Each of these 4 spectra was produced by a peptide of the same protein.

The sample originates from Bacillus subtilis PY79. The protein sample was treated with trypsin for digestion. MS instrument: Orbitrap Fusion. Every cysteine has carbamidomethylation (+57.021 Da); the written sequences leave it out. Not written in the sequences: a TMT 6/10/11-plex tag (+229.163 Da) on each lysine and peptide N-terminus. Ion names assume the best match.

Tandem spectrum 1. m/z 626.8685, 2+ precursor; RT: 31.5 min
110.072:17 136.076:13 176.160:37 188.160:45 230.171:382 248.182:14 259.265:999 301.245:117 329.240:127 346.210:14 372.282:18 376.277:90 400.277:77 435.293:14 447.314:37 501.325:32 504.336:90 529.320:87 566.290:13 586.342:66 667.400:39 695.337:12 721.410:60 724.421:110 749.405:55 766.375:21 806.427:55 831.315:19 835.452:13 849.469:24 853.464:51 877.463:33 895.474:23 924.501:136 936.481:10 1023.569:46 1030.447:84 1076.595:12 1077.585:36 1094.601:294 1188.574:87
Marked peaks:
376.277 y1 +K
447.314 y2 +A
504.336 y3 +G
667.400 y4 +Y
724.421 y5 +G
853.464 y6 +E
924.501 y7 +A
329.240 b1 +V
400.277 b2 +A
529.320 b3 +E
586.342 b4 +G
749.405 b5 +Y
806.427 b6 +G
877.463 b7 +A
835.452 y6-H2O
301.245 a1
372.282 a2
501.325 a3
721.410 a5
849.469 a7
136.076 Imm-Y
230.171 whole tag
Possible identities: {"VAEGYGAK": "99%"}

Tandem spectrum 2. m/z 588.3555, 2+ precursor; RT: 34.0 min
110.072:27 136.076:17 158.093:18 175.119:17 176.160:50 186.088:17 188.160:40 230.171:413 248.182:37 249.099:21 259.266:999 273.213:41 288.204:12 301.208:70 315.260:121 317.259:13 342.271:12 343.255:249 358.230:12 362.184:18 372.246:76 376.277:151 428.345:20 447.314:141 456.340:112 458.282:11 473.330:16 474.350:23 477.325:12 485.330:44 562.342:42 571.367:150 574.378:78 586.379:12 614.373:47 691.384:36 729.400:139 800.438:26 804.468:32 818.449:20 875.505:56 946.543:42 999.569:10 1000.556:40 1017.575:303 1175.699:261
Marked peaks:
376.277 y1 +K
447.314 y2 +A
562.342 y3 +D
691.384 y4 +E
804.468 y5 +L
875.505 y6 +A
301.208 b1 +A
372.246 b2 +A
485.330 b3 +L
614.373 b4 +E
729.400 b5 +D
800.438 b6 +A
273.213 a1
586.379 a4
230.171 whole tag
Possible identities: {"AALEDAK": "99%"}

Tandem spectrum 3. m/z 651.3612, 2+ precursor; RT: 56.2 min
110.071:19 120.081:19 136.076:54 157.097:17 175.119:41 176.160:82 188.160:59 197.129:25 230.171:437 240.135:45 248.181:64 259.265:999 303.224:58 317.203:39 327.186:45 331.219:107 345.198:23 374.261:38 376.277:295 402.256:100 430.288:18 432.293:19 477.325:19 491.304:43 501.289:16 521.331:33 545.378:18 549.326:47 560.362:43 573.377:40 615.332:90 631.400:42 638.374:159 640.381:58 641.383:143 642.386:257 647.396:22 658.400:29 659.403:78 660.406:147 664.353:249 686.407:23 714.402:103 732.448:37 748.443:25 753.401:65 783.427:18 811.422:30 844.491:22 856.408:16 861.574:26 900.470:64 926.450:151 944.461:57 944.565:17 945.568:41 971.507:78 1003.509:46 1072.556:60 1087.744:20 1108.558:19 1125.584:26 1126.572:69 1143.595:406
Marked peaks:
376.277 y1 +K
491.304 y2 +D
638.374 y3 +F
753.401 y4 +D
900.470 y5 +F
971.507 y6 +A
331.219 b1 +T
402.256 b2 +A
549.326 b3 +F
664.353 b4 +D
811.422 b5 +F
926.450 b6 +D
303.224 a1
374.261 a2
521.331 a3
783.427 a5
120.081 Imm-F
230.171 whole tag
Possible identities: {"TAFDFDK": "99%"}

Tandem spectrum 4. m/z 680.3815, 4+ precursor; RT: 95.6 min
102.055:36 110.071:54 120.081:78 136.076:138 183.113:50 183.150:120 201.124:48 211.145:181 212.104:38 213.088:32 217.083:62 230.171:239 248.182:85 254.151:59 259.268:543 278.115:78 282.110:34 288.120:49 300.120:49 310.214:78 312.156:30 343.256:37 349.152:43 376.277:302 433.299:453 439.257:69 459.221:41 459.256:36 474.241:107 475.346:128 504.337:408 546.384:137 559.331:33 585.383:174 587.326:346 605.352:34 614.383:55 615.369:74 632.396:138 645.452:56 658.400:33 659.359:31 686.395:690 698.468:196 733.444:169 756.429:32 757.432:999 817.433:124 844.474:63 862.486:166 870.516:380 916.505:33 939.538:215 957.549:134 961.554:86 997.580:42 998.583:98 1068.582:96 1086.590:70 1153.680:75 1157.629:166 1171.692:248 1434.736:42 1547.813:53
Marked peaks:
376.277 y1 +K
433.299 y2 +G
504.337 y3 +A
632.396 y4 +Q
733.444 y5 +T
862.486 y6 +E
961.554 y7 +V
1171.692 y9 +PL
474.241 b2 +DE
587.326 b3 +L
686.395 b4 +V
757.432 b5 +A
870.516 b6 +I
957.549 b7 +S
1086.590 b8 +E
1157.629 b9 +A
1434.736 b11 +YN
1547.813 b12 +I
614.383 y4-H2O
615.369 y4-NH3
844.474 y6-H2O
1153.680 y9-H2O
939.538 b7-H2O
1068.582 b8-H2O
559.331 a3
658.400 a4
183.113 int(IS-H2O)
183.150 int(IP-CO)
201.124 int(IS)
211.145 int(IP)
217.083 int(SE)
278.115 int(YN)
288.120 int(SEA)
310.214 int(PLV)
349.152 int(AYN)
439.257 int(PLVE)
102.055 Imm-E
136.076 Imm-Y
230.171 whole tag
Possible identities: {"DELVAISEAYNIPLVETQAGK": "99%"}

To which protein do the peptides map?
3D-(3,5/4)-trihydroxycyclohexane-1,2-dione hydrolase (iolD, P42415).

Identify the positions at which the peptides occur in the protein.
DELVAISEAYNIPLVETQAGK (248-268), TAFDFDK (316-322), VAEGYGAK (557-564), AALEDAK (576-582).

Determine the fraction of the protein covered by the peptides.
A total of 43 of 637 residues (7%).